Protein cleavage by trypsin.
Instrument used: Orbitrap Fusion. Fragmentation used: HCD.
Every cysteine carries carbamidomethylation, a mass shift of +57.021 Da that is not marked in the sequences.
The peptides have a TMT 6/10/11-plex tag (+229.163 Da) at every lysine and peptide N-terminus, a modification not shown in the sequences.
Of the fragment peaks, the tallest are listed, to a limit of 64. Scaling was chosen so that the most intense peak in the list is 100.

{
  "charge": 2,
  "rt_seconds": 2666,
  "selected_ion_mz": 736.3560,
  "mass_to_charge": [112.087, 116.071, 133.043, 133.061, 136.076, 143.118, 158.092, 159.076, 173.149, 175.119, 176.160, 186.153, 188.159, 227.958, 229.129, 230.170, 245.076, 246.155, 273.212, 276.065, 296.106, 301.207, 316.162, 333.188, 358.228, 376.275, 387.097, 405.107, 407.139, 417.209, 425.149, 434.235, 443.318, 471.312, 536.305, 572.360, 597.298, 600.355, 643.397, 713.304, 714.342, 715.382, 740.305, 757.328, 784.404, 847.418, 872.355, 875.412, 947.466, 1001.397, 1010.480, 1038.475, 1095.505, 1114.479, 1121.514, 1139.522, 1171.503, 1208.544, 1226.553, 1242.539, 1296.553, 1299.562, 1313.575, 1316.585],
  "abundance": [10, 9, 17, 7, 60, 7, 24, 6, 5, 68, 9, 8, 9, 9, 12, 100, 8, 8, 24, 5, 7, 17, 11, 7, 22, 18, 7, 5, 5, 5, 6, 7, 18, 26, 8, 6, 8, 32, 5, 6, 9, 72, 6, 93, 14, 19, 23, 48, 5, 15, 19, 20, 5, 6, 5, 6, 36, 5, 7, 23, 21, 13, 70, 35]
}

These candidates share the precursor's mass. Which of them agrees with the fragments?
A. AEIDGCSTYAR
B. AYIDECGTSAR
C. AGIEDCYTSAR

Best fit: C

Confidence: 0.99
Fragment ions:
* 112.09 = R-NH3 immonium
* 133.04 = C(cam) immonium
* 136.08 = Y immonium
* 158.09 = y_1-NH3
* 159.08 = int(SA)
* 175.12 = y_1
* 229.13 = y_2-NH3
* 230.17 = intact tag
* 245.08 = int(ED)
* 246.16 = y_2
* 273.21 = a_1
* 276.07 = int(DC)
* 301.21 = b_1
* 316.16 = y_3-NH3
* 333.19 = y_3
* 358.23 = b_2
* 387.10 = int(EDC-H2O)
* 405.11 = int(EDC)
* 407.14 = int(CYT-H2O)
* 417.21 = y_4-NH3
* 425.15 = int(CYT)
* 434.24 = y_4
* 443.32 = a_3
* 471.31 = b_3
* 572.36 = a_4
* 597.30 = y_5
* 600.36 = b_4
* 715.38 = b_5
* 740.31 = y_6-NH3
* 757.33 = y_6
* 847.42 = a_6
* 872.36 = y_7
* 875.41 = b_6
* 1001.40 = y_8
* 1010.48 = a_7
* 1038.48 = b_7
* 1114.48 = y_9
* 1121.51 = b_8-H2O
* 1139.52 = b_8
* 1171.50 = y_10
* 1208.54 = b_9-H2O
* 1226.55 = b_9